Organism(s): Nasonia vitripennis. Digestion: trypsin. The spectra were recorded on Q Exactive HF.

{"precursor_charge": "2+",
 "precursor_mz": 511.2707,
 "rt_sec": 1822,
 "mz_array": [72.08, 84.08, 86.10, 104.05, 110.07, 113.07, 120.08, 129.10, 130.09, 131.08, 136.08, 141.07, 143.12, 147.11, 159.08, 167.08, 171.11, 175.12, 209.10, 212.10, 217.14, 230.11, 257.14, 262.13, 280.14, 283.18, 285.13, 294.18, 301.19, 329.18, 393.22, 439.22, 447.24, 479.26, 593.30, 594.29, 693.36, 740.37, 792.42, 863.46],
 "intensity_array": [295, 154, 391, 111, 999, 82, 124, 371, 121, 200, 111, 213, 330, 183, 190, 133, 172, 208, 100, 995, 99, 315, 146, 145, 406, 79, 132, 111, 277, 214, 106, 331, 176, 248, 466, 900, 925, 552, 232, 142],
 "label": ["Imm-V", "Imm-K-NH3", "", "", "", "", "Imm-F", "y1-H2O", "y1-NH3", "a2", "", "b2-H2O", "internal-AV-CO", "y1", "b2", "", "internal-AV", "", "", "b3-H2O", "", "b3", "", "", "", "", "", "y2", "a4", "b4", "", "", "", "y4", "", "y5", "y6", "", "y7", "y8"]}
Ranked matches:
  GTAVVN(deam)GQFK: 95%
Modifications: deamidation on N6
Error: +2.8 ppm
Intensity explained: 58%
Backbone bonds with an ion: 7 of 9
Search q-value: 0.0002
From protein: thioredoxin-dependent peroxiredoxin (100116729, A0A7M7LLE0)
Residues: 15-24
Protein's organism: Nasonia vitripennis
Measured neutral mass: 1020.527 Da
Stretches of unproven order: G1-T2, G7-Q8